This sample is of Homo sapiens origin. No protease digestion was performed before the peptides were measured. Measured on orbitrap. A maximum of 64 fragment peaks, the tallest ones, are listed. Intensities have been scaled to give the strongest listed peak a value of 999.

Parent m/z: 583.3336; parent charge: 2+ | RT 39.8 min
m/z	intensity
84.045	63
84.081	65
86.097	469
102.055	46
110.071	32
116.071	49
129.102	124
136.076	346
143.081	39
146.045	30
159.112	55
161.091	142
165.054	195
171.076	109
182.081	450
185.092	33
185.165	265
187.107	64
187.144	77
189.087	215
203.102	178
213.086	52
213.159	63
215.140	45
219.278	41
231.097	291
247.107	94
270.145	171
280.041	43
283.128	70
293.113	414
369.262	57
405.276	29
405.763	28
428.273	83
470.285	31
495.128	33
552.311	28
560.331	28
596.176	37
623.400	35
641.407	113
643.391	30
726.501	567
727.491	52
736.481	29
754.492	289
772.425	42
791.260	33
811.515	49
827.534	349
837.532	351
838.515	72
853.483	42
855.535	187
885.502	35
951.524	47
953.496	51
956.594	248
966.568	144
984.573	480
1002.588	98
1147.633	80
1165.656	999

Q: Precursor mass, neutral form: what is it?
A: Mass (neutral) 1164.653 Da, computed as (m/z − 1.00728) × 2.

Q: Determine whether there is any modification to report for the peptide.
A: No, none.

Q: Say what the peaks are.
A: y1 = 182.081, y8 = 953.496, b2 = 213.159, b3 = 369.262, b6 = 641.407, b7 = 754.492, b8 = 855.535, b8 2+ = 428.273, b9 = 984.573, y2-H2O = 293.113, b6-H2O = 623.400, b7-H2O = 736.481, b8-H2O = 837.532, b8-NH3 = 838.515, b9-H2O = 966.568, a2 = 185.165, a7 = 726.501, precursor = 1165.656, int(IT-CO) = 187.144, int(TE-CO) = 203.102, int(TE-H2O) = 213.086, int(IT) = 215.140, int(TE) = 231.097, E-H2O immonium = 84.045, K-NH3 immonium = 84.081, L/I immonium = 86.097, E immonium = 102.055, Y immonium = 136.076

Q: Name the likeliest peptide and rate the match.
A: VIRKGSITEY
Conf.: almost certain, 99%
Also possible: none found

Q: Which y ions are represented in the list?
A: y1 and y8.

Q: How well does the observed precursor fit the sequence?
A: Theoretical m/z = 583.3324, thus error = +2.0 ppm.

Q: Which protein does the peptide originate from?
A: BCL2/adenovirus E1B 19 kDa protein-interacting protein 2 (BNIP2, Q12982), residues 109 to 118.